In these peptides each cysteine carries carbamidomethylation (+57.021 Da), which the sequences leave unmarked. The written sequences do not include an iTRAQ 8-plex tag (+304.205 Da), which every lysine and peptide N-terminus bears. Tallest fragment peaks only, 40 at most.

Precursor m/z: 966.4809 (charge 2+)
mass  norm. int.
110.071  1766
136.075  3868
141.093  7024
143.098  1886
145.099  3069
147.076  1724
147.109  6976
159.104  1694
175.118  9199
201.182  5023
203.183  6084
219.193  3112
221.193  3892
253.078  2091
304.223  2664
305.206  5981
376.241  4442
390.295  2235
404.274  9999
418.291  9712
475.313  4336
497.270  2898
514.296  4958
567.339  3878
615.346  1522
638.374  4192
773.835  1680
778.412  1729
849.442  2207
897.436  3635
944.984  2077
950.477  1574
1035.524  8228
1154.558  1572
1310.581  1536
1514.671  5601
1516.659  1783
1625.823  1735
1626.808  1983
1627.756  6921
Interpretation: LGFCDWAYTPLER
How sure: high, 99%
Mods: only the fixed ones | Precursor mass error: -4.2 ppm | Explained intensity: 40% | Backbone bonds with an ion: 9 of 12 | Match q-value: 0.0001 | Precursor neutral mass: 1930.947 Da | Specificity: one end was not made by the enzyme
Identified fragments:
| m/z | ion |
|---|---|
| 175.118 | y1+ |
| 514.296 | y4+ |
| 615.346 | y5+ |
| 778.412 | y6+ |
| 849.442 | y7+ |
| 1035.524 | y8+ |
| 1310.581 | y10+ |
| 1514.671 | y12+ |
| 418.291 | b1+ |
| 475.313 | b2+ |
| 897.436 | b5+ |
| 1154.558 | b7+ |
| 497.270 | y4-NH3+ |
| 390.295 | a1+ |
| 136.075 | imm. Y |

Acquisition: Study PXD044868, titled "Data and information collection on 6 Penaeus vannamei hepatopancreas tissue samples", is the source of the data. Organism: Penaeus vannamei. Sample conditions: material: hepatopancreas; treatment: white spot syndrome virus infection; time: 12 h post infection. For digestion, trypsin was used. The experiment used Q Exactive HF as its mass spectrometer.